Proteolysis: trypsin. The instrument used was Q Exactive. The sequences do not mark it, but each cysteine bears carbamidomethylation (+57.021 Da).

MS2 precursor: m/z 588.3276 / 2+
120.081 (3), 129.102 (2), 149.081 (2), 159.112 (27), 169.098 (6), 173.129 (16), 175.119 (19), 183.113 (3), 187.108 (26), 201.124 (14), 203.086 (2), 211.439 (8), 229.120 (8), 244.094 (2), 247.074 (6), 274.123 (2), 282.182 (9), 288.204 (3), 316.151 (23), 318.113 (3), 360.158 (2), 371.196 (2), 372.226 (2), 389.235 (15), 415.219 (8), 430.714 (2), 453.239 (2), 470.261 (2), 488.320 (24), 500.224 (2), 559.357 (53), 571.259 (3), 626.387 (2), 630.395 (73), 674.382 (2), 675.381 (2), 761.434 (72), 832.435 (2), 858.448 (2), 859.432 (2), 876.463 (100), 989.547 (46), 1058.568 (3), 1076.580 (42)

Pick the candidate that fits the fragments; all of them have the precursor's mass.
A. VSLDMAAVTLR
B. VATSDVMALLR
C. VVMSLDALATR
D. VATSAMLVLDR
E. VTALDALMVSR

Answer A: VSLDMAAVTLR.

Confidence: 99%
Ions assigned:
876.463 y8
630.395 y6
761.434 y7
559.357 y5
989.547 y9
1076.580 y10
159.112 a2
187.108 b2
488.320 y4
316.151 internal SLD
175.119 y1
173.129 internal SL-CO
201.124 internal SL
282.182 b3-H2O
229.120 internal LD
415.219 b4
247.074 internal DM
169.098 b2-H2O
288.204 y2
318.113 internal DMA
1058.568 y10-H2O
183.113 internal SL-H2O
360.158 internal LDM
372.226 y3-NH3
274.123 internal MAA
203.086 internal MA
859.432 y8-NH3
858.448 y8-H2O